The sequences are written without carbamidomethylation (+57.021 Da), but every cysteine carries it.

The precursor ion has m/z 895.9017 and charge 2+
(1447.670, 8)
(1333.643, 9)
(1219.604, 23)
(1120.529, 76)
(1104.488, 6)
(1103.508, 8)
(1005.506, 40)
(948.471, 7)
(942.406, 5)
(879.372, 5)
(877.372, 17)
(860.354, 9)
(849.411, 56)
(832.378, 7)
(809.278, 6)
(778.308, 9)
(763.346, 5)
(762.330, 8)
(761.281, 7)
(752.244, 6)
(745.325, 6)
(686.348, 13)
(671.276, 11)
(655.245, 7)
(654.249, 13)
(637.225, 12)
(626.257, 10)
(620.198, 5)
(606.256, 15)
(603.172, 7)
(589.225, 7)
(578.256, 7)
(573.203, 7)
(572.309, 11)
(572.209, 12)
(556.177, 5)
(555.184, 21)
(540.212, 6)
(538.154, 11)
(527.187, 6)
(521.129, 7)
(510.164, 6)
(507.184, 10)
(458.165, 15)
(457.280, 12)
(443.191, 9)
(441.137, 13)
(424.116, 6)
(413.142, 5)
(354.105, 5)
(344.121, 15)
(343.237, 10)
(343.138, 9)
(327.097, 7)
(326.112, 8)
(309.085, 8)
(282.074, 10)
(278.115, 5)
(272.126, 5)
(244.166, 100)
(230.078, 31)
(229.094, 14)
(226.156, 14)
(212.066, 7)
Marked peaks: 212.066 is b2-H2O, 226.156 is y2-H2O, 229.094 is int NN, 230.078 is b2, 244.166 is y2, 272.126 is int VDG, 278.115 is int YN, 326.112 is b3-H2O, 327.097 is b3-NH3, 343.138 is int NNN, 343.237 is y3, 344.121 is b3, 441.137 is b4-NH3, 443.191 is int NNVD, 457.280 is y4, 458.165 is b4, 507.184 is int YNDN, 555.184 is b5-NH3, 572.209 is b5, 572.309 is y5, 654.249 is b6-NH3, 671.276 is b6, 686.348 is y6, 832.378 is y7-NH3, 849.411 is y7, 942.406 is b9, 948.471 is y8, 1005.506 is y9, 1103.508 is y10-NH3, 1120.529 is y10, 1219.604 is y11, 1333.643 is y12, 1447.670 is y13
Suggested sequence: NDNNNVDGVYNDNVPK
P(correct): 99%
Formula: C73H111N23O30 | Error: +1.2 ppm | Bonds covered: 13 of 15 | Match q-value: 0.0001 | Measured neutral mass: 1789.789 Da | Order not fixed by the main ion series: N1-D2, P15-K16

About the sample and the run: Sample details: organism: Plasmodium falciparum; strain: NF54; extract: streptavidin pull-down of biotinylated proteins; method: nanoLC-MS/MS Orbitrap Exploris 480 DDA positive mode. Peptides were produced with trypsin as the protease. Note that fragmentation was by HCD.